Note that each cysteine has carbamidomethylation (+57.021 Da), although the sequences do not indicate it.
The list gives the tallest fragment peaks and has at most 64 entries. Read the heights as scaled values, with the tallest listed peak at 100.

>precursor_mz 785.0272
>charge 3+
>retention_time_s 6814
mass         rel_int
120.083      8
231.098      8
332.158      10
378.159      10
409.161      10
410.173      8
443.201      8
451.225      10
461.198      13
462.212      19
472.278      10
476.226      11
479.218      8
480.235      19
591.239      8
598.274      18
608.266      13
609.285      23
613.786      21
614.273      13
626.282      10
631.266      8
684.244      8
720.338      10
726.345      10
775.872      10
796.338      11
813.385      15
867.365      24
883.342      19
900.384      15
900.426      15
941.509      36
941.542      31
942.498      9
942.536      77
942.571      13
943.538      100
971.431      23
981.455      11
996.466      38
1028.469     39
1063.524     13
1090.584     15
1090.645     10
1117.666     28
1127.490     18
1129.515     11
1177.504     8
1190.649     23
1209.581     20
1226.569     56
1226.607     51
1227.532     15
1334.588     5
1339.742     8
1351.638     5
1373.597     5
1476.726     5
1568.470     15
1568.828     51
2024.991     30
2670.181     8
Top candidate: LAMQEFM[Oxidation]IM[Oxidation]PTGASSFTEAMK 65%; or LAM[Oxidation]QEFMIM[Oxidation]PTGASSFTEAMK 30%
Positional isomers that this scan does not fully resolve.
Protein match: Enolase (ENO, Q27655); Species: Fasciola hepatica
Ions assigned, taking the likeliest candidate:
m/z 726.345: y6
m/z 813.385: y7
m/z 900.426: y8
m/z 971.431: y9
m/z 1028.469: y10
m/z 1129.515: y11
m/z 1226.569: y12
m/z 613.786: y12^2+
m/z 1373.597: y13
m/z 720.338: b6
m/z 867.365: b7
m/z 1127.490: b9
m/z 332.158: y3-17
m/z 461.198: y4-17
m/z 120.083: F immonium

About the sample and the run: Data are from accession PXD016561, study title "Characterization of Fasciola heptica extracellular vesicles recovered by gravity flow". In terms of species, the sample is from Fasciola hepatica. Experimental condition: material: extracellular vesicles from excretory-secretory products; time: adult stage, 5 h culture; extract: gravity flow dialysis isolation. Enzyme: trypsin.